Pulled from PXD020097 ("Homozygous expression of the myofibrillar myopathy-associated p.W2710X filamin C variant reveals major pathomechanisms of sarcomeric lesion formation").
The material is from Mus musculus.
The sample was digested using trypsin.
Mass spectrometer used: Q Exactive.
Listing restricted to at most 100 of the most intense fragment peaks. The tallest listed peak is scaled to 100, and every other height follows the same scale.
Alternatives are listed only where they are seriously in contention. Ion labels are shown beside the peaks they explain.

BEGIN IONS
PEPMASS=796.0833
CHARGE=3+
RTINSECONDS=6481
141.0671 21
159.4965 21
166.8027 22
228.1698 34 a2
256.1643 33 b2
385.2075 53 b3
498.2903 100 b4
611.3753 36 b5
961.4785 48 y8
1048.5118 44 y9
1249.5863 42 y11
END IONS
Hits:
1. [Carbamidomethyl]-VVELLADIVQNSSLEDSQIEK	toss-up